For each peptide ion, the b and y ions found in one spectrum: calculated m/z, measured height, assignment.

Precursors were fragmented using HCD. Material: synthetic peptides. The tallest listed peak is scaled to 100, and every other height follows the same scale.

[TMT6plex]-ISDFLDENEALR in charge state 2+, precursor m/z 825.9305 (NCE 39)
m=175.1190 h=98 = y1
m=288.2030 h=11 = y2
m=343.2543 h=59 = b1
m=359.2401 h=52 = y3
m=430.2863 h=18 = b2
m=488.2827 h=10 = y4
m=545.3132 h=100 = b3
m=602.3256 h=36 = y5
m=692.3817 h=43 = b4
m=731.3682 h=87 = y6
m=805.4657 h=26 = b5
m=846.3952 h=12 = y7
m=920.4927 h=49 = b6
m=959.4792 h=9 = y8
m=1049.5353 h=15 = b7
m=1106.5476 h=43 = y9
m=1163.5781 h=8 = b8
m=1221.5746 h=5 = y10
m=1292.6207 h=7 = b9
m=1308.6067 h=20 = y11
m=1363.6578 h=4 = b10
m=1476.7419 h=3 = b11

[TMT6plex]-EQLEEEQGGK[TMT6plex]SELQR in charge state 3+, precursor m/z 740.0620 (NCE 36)
m=175.1190 h=89 = y1
m=303.1775 h=12 = y2
m=359.2128 h=62 = b1
m=416.2616 h=46 = y3
m=487.2714 h=72 = b2
m=495.3007 h=6 = y6++
m=523.8114 h=12 = y7++
m=545.3042 h=10 = y4
m=552.3221 h=17 = y8++
m=600.3555 h=68 = b3
m=616.3514 h=49 = y9++
m=632.3362 h=17 = y5
m=680.8727 h=38 = y10++
m=729.3980 h=100 = b4
m=745.3940 h=39 = y11++
m=793.9249 h=17 = b10++
m=809.9153 h=23 = y12++
m=837.4410 h=11 = b11++
m=858.4406 h=76 = b5
m=866.4574 h=32 = y13++
m=901.9623 h=74 = b12++
m=930.4866 h=44 = y14++
m=958.5043 h=22 = b13++
m=987.4832 h=67 = b6
m=1022.5336 h=80 = b14++
m=1103.6371 h=23 = y8
m=1115.5417 h=13 = b7
m=1172.5632 h=6 = b8
m=1229.5847 h=6 = b9
m=1231.6956 h=10 = y9
m=1360.7382 h=9 = y10
m=1489.7808 h=8 = y11
m=1618.8234 h=9 = y12

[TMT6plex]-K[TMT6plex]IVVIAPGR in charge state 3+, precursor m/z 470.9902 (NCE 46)
m=175.1190 h=61 = y1
m=232.1404 h=4 = y2
m=294.2177 h=60 = b1++
m=329.1932 h=38 = y3
m=350.7597 h=67 = b2++
m=400.2303 h=28 = y4
m=400.2939 h=100 = b3++
m=449.8281 h=48 = b4++
m=506.3702 h=10 = b5++
m=513.3143 h=23 = y5
m=587.4281 h=18 = b1
m=612.3828 h=23 = y6
m=700.5121 h=7 = b2
m=711.4512 h=17 = y7
m=799.5806 h=11 = b3
m=824.5353 h=14 = y8
m=898.6490 h=7 = b4

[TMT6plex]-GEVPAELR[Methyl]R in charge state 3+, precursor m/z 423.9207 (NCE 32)
m=173.1215 h=1 = y2++
m=175.1190 h=53 = y1
m=229.6635 h=86 = y3++
m=287.1917 h=7 = b1
m=294.1848 h=3 = y4++
m=329.7034 h=1 = y5++
m=345.2357 h=3 = y2
m=378.2298 h=34 = y6++
m=416.2343 h=100 = b2
m=427.7640 h=25 = y7++
m=458.3198 h=7 = y3
m=492.2853 h=2 = y8++
m=515.3027 h=93 = b3
m=548.3217 h=14 = b8++
m=587.3624 h=4 = y4
m=612.3555 h=4 = b4
m=658.3995 h=4 = y5
m=683.3926 h=13 = b5
m=755.4523 h=9 = y6
m=812.4351 h=18 = b6
m=925.5192 h=3 = b7

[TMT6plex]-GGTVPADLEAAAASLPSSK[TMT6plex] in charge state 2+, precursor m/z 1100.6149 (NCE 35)
m=287.1917 h=4 = b1
m=344.2131 h=5 = b2
m=376.2757 h=12 = y1
m=445.2608 h=44 = b3
m=463.3078 h=9 = y2
m=544.3292 h=63 = b4
m=550.3398 h=3 = y3
m=641.3820 h=1 = b5
m=647.3926 h=100 = y4
m=712.4191 h=6 = b6
m=760.4766 h=15 = y5
m=827.4460 h=44 = b7
m=847.5087 h=19 = y6
m=918.5458 h=16 = y7
m=940.5301 h=9 = b8
m=989.5829 h=14 = y8
m=1060.6200 h=11 = y9
m=1069.5728 h=16 = b9
m=1131.6571 h=10 = y10
m=1140.6099 h=12 = b10
m=1211.6470 h=14 = b11
m=1260.6997 h=6 = y11
m=1282.6841 h=11 = b12
m=1353.7212 h=10 = b13
m=1373.7838 h=12 = y12
m=1440.7532 h=12 = b14
m=1488.8107 h=3 = y13
m=1553.8373 h=5 = b15
m=1559.8478 h=1 = y14
m=1656.9006 h=20 = y15

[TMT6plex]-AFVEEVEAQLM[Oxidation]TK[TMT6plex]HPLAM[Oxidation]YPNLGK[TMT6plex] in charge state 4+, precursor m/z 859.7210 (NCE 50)
m=301.2073 h=53 = b1
m=376.2757 h=33 = y1
m=433.2972 h=47 = y2
m=448.2757 h=63 = b2
m=546.3813 h=23 = y3
m=547.3442 h=42 = b3
m=660.4242 h=18 = y4
m=676.3867 h=69 = b4
m=757.4769 h=34 = y5
m=805.4293 h=100 = b5
m=904.4977 h=34 = b6
m=920.5403 h=6 = y6
m=1033.5403 h=27 = b7
m=1104.5775 h=12 = b8
m=1232.6360 h=5 = b9
m=1345.7201 h=3 = b10

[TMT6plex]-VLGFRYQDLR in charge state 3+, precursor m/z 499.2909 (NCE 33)
m=175.1190 h=7 = y1
m=288.2030 h=78 = y2
m=329.2386 h=4 = b1
m=401.7605 h=4 = b5++
m=403.2299 h=1 = y3
m=442.3227 h=2 = b2
m=531.2885 h=2 = y4
m=547.3214 h=2 = b7++
m=584.3171 h=1 = y9++
m=604.8349 h=100 = b8++
m=646.4125 h=1 = b4
m=661.3770 h=2 = b9++
m=694.3519 h=3 = y5

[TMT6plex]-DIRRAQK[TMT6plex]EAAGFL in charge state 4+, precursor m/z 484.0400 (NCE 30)
m=132.1019 h=5 = y1
m=279.1703 h=2 = y2
m=345.1971 h=40 = b1
m=485.9647 h=2 = b8+++
m=492.6263 h=9 = y11+++
m=530.3210 h=100 = y12+++
m=533.3228 h=2 = b10+++
m=552.3300 h=20 = b11+++
m=601.3528 h=15 = b12+++

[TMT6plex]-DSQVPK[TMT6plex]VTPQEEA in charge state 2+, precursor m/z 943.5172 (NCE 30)
m=345.1971 h=35 = b1
m=348.1401 h=1 = y3
m=432.2292 h=11 = b2
m=476.1987 h=2 = y4
m=557.3370 h=30 = b6++
m=560.2878 h=53 = b3
m=573.2515 h=42 = y5
m=606.8713 h=51 = b7++
m=614.3428 h=1 = y9++
m=657.3951 h=100 = b8++
m=659.3562 h=74 = b4
m=674.2991 h=12 = y6
m=705.9215 h=2 = b9++
m=769.9507 h=31 = b10++
m=834.4720 h=39 = b11++
m=898.9933 h=39 = b12++
m=1113.6669 h=6 = b6
m=1130.6255 h=2 = y8
m=1212.7352 h=10 = b7
m=1227.6782 h=36 = y9
m=1313.7830 h=15 = b8
m=1326.7467 h=4 = y10
m=1454.8052 h=1 = y11
m=1541.8373 h=4 = y12